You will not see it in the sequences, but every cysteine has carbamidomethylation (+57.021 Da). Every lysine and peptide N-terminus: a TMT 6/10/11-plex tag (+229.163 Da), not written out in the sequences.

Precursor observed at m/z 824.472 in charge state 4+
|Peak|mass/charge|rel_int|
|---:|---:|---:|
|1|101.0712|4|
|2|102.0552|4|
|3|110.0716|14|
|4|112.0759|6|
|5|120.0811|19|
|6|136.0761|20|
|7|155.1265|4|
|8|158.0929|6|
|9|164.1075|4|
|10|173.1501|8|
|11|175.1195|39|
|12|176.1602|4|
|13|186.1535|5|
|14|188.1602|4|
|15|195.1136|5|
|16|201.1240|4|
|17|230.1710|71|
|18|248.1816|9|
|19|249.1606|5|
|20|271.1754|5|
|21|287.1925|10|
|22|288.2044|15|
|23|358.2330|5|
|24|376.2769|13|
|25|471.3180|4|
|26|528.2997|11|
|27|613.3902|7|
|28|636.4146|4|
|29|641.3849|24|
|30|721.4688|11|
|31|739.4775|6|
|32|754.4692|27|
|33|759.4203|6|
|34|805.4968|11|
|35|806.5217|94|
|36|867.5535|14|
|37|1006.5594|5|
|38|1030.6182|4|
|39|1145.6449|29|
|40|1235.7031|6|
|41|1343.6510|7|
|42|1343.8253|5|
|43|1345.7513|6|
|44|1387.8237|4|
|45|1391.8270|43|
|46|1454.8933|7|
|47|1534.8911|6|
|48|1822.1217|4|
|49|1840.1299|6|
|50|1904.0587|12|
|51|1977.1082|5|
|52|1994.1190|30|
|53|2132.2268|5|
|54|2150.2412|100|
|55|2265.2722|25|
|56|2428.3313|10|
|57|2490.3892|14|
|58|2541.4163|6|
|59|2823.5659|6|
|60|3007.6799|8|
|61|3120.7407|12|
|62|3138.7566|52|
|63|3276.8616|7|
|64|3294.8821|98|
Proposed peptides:
1) GPSGLLLYN[Deamidated]GQKTDGKGDFVSLALR (confidence 99%)
Mods: deamidation on N9; Formula: C140[13C]12H247N34[15N]3O43; Calculated monoisotopic mass: 3293.8592 Da; Bonds covered: 12 of 24; Source protein: Agrin (AGRN, O00468); Organism: Homo sapiens; Observed mass: 3293.859 Da
Identified fragments:
- 2150.24: y16
- 3294.88: p
- 230.17: whole tag
- 1391.83: y11
- 175.12: y1
- 1145.64: b9
- 754.47: b6
- 2265.27: y17
- 641.38: b5
- 136.08: imm. Y
- 120.08: imm. F
- 288.20: y2
- 867.55: b7
- 2490.39: b18
- 3120.74: b24
- 1904.06: b14
- 805.50: y7
- 528.30: b4
- 2428.33: y18
- 287.19: b1
- 3007.68: b23
- 613.39: a5
- 158.09: y1-NH3
- 2823.57: b21
- 2541.42: y19
- 271.18: y2-NH3
- 2132.23: y16-H2O
- 101.07: imm. Q
- 1030.62: b8
- 201.12: internal-SL

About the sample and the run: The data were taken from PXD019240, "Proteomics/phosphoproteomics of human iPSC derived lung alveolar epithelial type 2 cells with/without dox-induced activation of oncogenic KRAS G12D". In terms of species, the sample is from Homo sapiens. Conditions of this sample: strain: iPSC line with NKX2-1 GFP and SFTPC tdTomato reporters; material: iPSC-derived alveolar epithelial type 2 cells; genotype: doxycycline-inducible KRAS G12D in AAVS1; extract: whole proteome; tmt mix: doxycycline vs vehicle. Digestion was done with trypsin. The instrument in this experiment was Q Exactive HF-X. These are deconvoluted peaks, so an ion of higher charge, the precursor included, can appear at its 1+ m/z.